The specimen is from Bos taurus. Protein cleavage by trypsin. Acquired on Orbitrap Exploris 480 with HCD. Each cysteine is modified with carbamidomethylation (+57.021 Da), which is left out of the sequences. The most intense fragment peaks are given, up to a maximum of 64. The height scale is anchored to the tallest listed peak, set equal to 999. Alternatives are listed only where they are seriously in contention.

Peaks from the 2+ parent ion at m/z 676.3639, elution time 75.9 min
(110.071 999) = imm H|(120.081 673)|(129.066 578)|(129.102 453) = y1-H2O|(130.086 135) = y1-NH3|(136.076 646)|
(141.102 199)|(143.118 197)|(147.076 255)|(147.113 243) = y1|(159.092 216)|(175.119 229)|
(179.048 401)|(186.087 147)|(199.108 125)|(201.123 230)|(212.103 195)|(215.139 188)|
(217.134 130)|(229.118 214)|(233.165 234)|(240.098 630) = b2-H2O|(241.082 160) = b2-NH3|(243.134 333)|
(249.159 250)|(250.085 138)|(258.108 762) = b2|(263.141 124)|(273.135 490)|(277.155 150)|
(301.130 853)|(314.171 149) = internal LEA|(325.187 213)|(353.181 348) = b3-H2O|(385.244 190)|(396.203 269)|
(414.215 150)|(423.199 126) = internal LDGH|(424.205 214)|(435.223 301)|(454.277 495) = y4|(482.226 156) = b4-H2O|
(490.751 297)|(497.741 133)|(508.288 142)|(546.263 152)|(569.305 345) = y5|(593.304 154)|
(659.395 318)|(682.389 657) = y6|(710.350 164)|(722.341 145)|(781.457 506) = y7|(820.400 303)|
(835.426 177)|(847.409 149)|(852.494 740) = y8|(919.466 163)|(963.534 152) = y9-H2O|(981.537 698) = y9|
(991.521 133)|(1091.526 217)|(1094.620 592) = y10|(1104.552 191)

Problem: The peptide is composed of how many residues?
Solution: The peptide is 12 residues long.

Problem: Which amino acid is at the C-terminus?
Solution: Lysine (K).

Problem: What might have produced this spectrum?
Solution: EQLEAVLDGHLK
ID confidence: 0.99
Alternatives: none close

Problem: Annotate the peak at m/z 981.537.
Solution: m/z 981.537 is identified as y9, representing the last 9 residues (EAVLDGHLK), charge 1+.

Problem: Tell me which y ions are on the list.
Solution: y1, y4, y5, y6, y7, y8, y9 and y10.

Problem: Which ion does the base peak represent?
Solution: m/z: 110.071 | Ion: imm H | Description: the immonium ion of histidine